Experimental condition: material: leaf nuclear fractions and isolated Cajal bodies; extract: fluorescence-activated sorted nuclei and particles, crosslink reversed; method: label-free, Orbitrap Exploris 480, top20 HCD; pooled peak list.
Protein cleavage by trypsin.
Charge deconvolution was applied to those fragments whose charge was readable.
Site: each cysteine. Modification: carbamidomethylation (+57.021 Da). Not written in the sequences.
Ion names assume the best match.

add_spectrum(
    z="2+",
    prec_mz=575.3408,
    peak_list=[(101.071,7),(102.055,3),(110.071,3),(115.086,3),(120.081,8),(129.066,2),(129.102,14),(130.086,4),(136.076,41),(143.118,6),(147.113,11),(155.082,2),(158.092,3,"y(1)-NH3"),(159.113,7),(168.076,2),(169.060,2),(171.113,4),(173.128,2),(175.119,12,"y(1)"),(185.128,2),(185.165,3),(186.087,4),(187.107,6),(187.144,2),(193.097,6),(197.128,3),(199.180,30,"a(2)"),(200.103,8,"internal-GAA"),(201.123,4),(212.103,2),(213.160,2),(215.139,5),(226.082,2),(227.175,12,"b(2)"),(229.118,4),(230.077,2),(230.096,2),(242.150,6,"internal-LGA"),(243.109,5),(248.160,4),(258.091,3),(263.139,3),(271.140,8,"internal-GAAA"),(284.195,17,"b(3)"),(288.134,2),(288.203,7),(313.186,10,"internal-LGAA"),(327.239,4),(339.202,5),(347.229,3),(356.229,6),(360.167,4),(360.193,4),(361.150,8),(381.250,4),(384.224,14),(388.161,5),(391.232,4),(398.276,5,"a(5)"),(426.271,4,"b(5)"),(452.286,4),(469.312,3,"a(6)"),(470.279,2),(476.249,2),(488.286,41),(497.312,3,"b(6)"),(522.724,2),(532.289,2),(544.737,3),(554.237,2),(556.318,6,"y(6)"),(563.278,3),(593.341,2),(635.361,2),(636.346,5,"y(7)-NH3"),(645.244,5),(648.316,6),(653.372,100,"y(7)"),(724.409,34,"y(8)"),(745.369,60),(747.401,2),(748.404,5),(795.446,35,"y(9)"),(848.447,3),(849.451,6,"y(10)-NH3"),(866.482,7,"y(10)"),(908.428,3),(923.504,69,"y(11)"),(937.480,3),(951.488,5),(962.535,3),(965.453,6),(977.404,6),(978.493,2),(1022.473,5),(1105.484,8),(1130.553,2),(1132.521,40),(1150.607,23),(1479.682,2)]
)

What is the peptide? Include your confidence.
LLGAAAPPGVGAR [99%]

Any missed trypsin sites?
The peptide contains none.

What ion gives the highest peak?
It is y(7) at m/z 653.372: the last 7 residues (PPGVGAR), charge 1+.